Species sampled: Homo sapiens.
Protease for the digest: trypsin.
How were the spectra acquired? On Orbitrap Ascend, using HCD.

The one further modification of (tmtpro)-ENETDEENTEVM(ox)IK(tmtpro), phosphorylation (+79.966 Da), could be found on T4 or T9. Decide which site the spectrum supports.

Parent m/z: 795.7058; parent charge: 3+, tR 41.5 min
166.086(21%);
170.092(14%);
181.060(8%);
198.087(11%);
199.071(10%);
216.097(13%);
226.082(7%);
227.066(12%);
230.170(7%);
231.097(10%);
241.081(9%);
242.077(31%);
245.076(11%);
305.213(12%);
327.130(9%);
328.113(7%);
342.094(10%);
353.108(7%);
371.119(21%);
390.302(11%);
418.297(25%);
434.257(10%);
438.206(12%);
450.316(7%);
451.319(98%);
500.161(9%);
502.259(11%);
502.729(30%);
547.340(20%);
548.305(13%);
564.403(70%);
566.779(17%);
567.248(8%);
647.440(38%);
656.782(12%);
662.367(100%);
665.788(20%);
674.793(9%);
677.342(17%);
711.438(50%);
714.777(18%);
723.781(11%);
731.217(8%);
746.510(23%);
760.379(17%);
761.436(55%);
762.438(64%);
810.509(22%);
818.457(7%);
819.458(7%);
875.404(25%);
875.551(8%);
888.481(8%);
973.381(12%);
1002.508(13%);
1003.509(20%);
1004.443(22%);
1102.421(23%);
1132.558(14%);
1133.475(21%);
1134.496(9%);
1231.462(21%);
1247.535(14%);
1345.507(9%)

b5 at 973.381, b6 at 1102.421 and b7 at 1231.462: consistent with T4, not with T9. T4 bears the modification, and the peptide is (tmtpro)-ENET(ph)DEENTEVM(ox)IK(tmtpro).

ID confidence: 0.99
Assigned peaks: 305.213 -> intact tag; 434.257 -> b1; 451.319 -> y1; 548.305 -> b2; 564.403 -> y2; 647.440 -> y3-CH4SO; 677.342 -> b3; 711.438 -> y3; 746.510 -> y4-CH4SO; 760.379 -> b4-H3PO4; 810.509 -> y4; 875.404 -> b5-H3PO4; 875.551 -> y5-CH4SO; 973.381 -> b5; 1004.443 -> b6-H3PO4; 1102.421 -> b6; 1231.462 -> b7; 1247.535 -> b8-H3PO4; 1345.507 -> b8